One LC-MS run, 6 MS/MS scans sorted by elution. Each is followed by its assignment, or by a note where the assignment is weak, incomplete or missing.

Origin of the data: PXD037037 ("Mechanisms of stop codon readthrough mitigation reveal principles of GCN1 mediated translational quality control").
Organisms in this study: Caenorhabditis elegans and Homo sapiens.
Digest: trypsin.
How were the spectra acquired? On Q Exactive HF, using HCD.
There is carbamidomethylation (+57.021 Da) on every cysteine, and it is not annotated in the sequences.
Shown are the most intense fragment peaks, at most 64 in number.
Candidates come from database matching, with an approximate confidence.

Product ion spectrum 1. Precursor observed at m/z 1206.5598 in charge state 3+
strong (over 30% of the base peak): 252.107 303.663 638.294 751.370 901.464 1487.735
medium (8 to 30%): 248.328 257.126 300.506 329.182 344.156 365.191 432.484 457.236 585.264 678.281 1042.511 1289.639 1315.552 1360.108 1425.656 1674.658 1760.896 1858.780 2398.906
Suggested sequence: NHLSGEICEM[Oxidation]QTEELAGNSETLKEPETVGAQSI
Conf.: fairly high, 90%
Order not fixed by the main ion series: N1-H2, S4-E6, C8-E9, M10-Q11, T12-E14, L15-A16, G17-E24, P25-I33
Assignments: 252.107 b2; 329.182 y3-H2O; 344.156 int GAQS; 365.191 b3; 457.236 y5-H2O; 638.294 b6; 751.370 b7; 901.464 y9; 1289.639 y24²⁺; 1315.552 b11; 1425.656 y26-NH3²⁺; 1674.658 b14; 1858.780 b16

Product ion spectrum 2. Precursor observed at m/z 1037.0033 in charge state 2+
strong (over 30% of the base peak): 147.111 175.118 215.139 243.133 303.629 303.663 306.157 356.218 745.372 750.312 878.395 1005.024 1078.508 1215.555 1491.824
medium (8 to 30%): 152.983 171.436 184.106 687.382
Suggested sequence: EILLEM[Oxidation]IHSIQNSQDMR
Conf.: high, 99%
Order not fixed by the main ion series: E1-I2, L4-M6, S9-I10, N12-D15
Assignments: 175.118 y1; 215.139 a2; 243.133 b2; 306.157 y2; 356.218 b3; 745.372 b6; 750.312 y6; 878.395 y7; 1078.508 y9; 1215.555 y10

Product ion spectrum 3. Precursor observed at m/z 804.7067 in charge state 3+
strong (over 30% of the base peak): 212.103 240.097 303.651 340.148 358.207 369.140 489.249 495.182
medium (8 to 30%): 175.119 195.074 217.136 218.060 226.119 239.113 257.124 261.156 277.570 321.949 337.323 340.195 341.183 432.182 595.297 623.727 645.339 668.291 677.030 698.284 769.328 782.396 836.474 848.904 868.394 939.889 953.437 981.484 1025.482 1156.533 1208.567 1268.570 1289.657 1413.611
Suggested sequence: QQECGIAVLEQMENHGVMPNK
Conf.: high, 99%
Order not fixed by the main ion series: E3-I6, A7-L9, E10-Q11, E13-N14, G16-V17, N20-K21
Assignments: 212.103 int PN; 218.060 int CG; 239.113 b2-H2O; 240.097 b2-NH3; 257.124 b2; 261.156 y2; 340.195 y3-H2O; 341.183 y3-NH3; 358.207 y3; 369.140 b3-NH3; 489.249 y4; 645.339 y6; 698.284 b6-H2O; 769.328 b7-H2O; 782.396 y7; 848.904 y15²⁺; 868.394 b8-H2O; 953.437 b17-H2O²⁺; 981.484 b9-H2O; 1025.482 y9; 1156.533 y10; 1413.611 y12

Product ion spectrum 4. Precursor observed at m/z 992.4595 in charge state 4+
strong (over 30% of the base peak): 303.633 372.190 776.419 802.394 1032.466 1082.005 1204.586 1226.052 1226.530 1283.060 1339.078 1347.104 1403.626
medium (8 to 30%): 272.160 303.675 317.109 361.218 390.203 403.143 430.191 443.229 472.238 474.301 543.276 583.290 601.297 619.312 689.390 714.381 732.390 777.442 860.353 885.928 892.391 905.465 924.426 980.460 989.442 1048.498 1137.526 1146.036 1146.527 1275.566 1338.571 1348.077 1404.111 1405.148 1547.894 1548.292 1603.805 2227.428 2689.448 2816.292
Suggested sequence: ELFASALSNDLLQNCQVSEEDGRGEPAMESSQIVSR
Conf.: high, 99%
Order not fixed by the main ion series: E1-F3, A4-A6, S8-D10, S18-E19, E20-D21, G22-E25, P26-M28, S31-Q32, V34-R36
Assignments: 272.160 int SAL; 317.109 int SND; 361.218 y3; 372.190 b3-H2O; 390.203 b3; 430.191 int LSND; 443.229 b4-H2O; 474.301 y4; 601.297 b6-H2O; 619.312 b6; 689.390 y6; 714.381 b7-H2O; 732.390 b7; 776.419 y7; 802.394 y15²⁺; 905.465 y8; 924.426 y17²⁺; 1032.466 y19²⁺; 1048.498 b10; 1082.005 y20²⁺; 1137.526 y21-NH3²⁺; 1146.036 y21²⁺; 1204.586 y11; 1226.052 y22²⁺; 1283.060 y23²⁺; 1338.571 y24-NH3²⁺; 1339.078 y24-NH3²⁺ iso1; 1347.104 y24²⁺; 1403.626 y25²⁺; 1603.805 y15

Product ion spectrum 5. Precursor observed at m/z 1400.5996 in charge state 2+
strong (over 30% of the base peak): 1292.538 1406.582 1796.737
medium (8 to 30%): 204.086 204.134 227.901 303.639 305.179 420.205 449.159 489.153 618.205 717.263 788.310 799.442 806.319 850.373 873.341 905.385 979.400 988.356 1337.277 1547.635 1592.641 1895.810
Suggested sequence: AVEEDDFVVGFWNPSEENCGVDTGK
Conf.: fairly high, 90%
Order not fixed by the main ion series: A1-F7, G10-F11, P14-E16, N18-V21, G24-K25
Assignments: 204.134 y2; 305.179 y3; 420.205 y4; 788.310 b7-H2O; 806.319 b7; 850.373 y8; 905.385 b8; 979.400 y9; 1292.538 y12; 1406.582 y13; 1592.641 y14; 1796.737 y16; 1895.810 y17

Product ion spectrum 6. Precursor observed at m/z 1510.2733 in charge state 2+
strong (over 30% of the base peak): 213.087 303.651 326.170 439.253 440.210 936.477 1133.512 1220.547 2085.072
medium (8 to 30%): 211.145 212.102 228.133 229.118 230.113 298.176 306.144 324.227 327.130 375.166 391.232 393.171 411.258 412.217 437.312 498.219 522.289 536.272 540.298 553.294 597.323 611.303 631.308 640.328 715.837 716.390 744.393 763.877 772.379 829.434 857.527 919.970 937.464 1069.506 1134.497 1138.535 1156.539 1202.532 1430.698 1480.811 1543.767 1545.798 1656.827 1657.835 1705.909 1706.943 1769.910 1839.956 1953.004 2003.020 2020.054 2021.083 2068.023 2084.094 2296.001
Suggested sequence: ENTLMFM[Oxidation]HLSPILLLSLNPDIITGFSS
Conf.: low, 45%
Also possible: ENTLM[Oxidation]FMHLSPILLLSLNPDIITGFSS - low, 40%
The doubt is over which residue is modified.
Assignments (top candidate): 298.176 int LSP; 306.144 int TGF; 324.227 int PIL; 326.170 int PDI; 327.130 b3-H2O; 411.258 int LSPI; 412.217 int SLNP; 437.312 int PILL; 439.253 int PDII; 440.210 b4-H2O; 498.219 y5; 597.323 int PDIITG; 611.303 y6; 763.877 b13-NH3²⁺; 772.379 b13²⁺; 919.970 b16-H2O²⁺; 936.477 y9; 1133.512 b9; 1156.539 b10-CH4SO; 1202.532 b10-H2O; 1220.547 b10; 1430.698 b12; 1543.767 b13; 1656.827 b14; 1657.835 b14 iso1; 1769.910 b15; 1839.956 b16-NH3; 1953.004 b17-NH3; 2084.094 b18